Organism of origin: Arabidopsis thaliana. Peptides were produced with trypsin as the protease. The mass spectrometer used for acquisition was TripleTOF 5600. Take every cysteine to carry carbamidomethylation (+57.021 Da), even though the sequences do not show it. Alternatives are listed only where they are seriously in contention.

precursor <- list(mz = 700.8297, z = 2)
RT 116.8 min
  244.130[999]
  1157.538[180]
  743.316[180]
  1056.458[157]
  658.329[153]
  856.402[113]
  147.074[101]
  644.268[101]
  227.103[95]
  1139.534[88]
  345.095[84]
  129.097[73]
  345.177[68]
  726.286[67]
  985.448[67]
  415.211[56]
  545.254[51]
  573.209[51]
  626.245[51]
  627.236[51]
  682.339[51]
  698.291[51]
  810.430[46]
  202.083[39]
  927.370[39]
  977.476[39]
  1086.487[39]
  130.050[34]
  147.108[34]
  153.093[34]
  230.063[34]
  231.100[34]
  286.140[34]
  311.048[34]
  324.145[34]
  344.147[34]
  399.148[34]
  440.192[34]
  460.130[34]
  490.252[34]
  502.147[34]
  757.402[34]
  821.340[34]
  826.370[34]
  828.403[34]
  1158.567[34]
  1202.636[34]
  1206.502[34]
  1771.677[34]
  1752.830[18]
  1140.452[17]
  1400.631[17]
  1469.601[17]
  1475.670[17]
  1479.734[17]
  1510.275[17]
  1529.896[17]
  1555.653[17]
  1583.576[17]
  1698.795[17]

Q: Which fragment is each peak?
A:
ion	m/z
y1 +Q	147.074
y2 +P	244.130
y3 +T	345.177
y5 +EA	545.254
y6 +L	658.329
y7 +V	757.402
b5	573.209
b7 +AV	743.316
b8 +L	856.402
b9 +E	985.448
b11 +AT	1157.538
y1-NH3	130.050
y2-NH3	227.103
y8-H2O	810.430
b6-H2O	626.245
b6-NH3	627.236
b7-NH3	726.286
b11-H2O	1139.534
a2	202.083
a8	828.403
internal-DAV	286.140

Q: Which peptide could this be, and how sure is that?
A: NDDLDAVLEATPQ
Confidence: high

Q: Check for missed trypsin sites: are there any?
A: Count: 0.

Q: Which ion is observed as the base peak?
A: m/z 244.130 represents y2, namely the last 2 residues (PQ), charge 1+.